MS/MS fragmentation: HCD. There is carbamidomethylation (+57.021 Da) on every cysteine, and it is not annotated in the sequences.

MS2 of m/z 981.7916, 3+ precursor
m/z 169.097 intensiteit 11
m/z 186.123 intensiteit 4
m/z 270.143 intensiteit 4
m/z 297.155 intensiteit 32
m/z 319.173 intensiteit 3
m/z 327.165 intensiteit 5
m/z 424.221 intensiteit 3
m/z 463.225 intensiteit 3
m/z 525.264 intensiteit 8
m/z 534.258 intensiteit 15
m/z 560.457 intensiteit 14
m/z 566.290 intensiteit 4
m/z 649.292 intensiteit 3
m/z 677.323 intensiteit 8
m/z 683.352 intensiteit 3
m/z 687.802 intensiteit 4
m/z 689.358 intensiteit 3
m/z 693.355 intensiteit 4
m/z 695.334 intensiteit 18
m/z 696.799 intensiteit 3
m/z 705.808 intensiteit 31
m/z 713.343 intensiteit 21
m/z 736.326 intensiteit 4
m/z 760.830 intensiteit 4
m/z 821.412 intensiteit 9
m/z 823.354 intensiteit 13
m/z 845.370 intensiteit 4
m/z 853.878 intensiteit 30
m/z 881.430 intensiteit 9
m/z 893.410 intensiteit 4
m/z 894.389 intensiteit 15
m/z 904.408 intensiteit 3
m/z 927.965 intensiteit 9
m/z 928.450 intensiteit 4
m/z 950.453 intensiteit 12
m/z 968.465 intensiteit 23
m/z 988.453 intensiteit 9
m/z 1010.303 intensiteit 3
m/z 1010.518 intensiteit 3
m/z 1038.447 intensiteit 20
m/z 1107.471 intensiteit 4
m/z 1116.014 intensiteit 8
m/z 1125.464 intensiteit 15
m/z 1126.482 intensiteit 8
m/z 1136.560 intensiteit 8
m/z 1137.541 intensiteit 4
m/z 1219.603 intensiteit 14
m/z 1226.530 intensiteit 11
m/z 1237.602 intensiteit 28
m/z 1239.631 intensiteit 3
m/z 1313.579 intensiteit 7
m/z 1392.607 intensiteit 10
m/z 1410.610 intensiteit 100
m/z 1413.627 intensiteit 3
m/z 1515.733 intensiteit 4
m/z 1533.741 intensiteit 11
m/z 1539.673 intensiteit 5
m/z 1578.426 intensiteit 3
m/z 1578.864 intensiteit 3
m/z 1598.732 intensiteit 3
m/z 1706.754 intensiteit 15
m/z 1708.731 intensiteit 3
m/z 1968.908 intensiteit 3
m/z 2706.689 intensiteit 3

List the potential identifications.
PASAPSTTPASPATPAQPSTSGSASSDAGSGSR
How sure: confident

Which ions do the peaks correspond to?
169.097 -> b2 | 270.143 -> internal-TPA | 297.155 -> internal-PAQ | 319.173 -> y3 | 327.165 -> b4 | 424.221 -> b5 | 463.225 -> y5 | 525.264 -> internal-PASPAT | 534.258 -> y6 | 566.290 -> internal-PATPAQ | 649.292 -> y7 | 695.334 -> b8-H2O | 696.799 -> y16-H2O++ | 705.808 -> y16++ | 713.343 -> b8 | 736.326 -> y8 | 760.830 -> y17-H2O++ | 823.354 -> y9 | 845.370 -> y19-NH3++ | 853.878 -> y19++ | 881.430 -> b10 | 894.389 -> y10 | 904.408 -> y20++ | 950.453 -> b11-H2O | 968.465 -> b11 | 988.453 -> y22++ | 1038.447 -> y12 | 1107.471 -> y13-H2O | 1116.014 -> y25++ | 1125.464 -> y13 | 1136.560 -> b13 | 1219.603 -> b14-H2O | 1226.530 -> y14 | 1237.602 -> b14 | 1313.579 -> y15 | 1392.607 -> y16-H2O | 1410.610 -> y16 | 1515.733 -> b17-H2O | 1533.741 -> b17 | 1706.754 -> y19

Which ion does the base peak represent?
That's y16 at m/z 1410.610, in other words the last 16 residues (PSTSGSASSDAGSGSR), charge 1+.

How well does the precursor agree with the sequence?
With a calculated m/z of 981.7903, the error comes to +1.4 ppm.